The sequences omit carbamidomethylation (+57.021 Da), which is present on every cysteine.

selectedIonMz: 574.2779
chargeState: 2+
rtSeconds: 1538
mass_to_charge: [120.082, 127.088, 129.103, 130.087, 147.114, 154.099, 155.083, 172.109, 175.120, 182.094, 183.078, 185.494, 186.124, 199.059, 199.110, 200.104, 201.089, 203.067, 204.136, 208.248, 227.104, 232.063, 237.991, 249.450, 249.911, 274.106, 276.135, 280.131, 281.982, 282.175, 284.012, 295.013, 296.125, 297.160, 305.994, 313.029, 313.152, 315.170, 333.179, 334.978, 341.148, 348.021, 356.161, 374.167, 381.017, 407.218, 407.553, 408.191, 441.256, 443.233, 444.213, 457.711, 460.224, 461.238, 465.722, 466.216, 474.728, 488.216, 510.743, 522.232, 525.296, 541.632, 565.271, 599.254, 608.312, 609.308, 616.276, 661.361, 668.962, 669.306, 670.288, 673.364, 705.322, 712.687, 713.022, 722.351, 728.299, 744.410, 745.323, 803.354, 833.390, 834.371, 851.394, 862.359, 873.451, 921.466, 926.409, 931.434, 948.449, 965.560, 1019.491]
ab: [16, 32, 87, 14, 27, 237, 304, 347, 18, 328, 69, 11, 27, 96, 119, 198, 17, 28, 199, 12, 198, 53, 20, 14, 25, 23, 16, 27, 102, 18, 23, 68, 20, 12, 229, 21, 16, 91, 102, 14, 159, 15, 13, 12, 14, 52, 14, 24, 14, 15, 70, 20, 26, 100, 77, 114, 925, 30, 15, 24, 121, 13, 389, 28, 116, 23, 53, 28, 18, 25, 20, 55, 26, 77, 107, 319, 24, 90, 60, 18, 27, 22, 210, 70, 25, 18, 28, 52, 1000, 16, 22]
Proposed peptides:
1. QAPENFQEGK - confident
Molecular formula: C49H74N14O18
Matched intensity: 71%
Bonds covered: 9 of 9
Protein: Transcription initiation factor TFIID subunit 7-like (TAF7L, Q5H9L4)
Location: 76-85
Protein's organism: Homo sapiens
Neutral mass: 1146.541 Da
Residues whose order the peaks leave open: none
Peak annotations: y8 948.449, y8^2 474.728, precursor-H2O^2 565.271, a2 172.109, b2-H2O 182.094, y6 722.351, y7 851.394, y2 204.136, int. PE 227.104, b2 200.104, int. PEN 341.148, int. PE-CO 199.110, y5 608.312, y8-NH3^2 466.216, y3 333.179, y4 461.238, y3-H2O 315.170, y1-H2O 129.103, y8-H2O^2 465.722, y4-NH3 444.213, b2-NH3 183.078, int. PENFQE 745.323, int. PENFQ 616.276, int. PENF 488.216, b8-H2O 926.409, y2-H2O 186.124, b3-NH3 280.131, y1 147.114, y7-H2O 833.390, y6-NH3 705.322, b6-H2O 669.306, b4-H2O 408.191, b5-H2O 522.232, y9 1019.491, y7-NH3 834.371, b6-NH3 670.288, int. FQ 276.135, F immonium 120.082, y1-NH3 130.087, b3 297.160

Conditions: Source organism: Homo sapiens. Tandem mass spectra were obtained by HCD.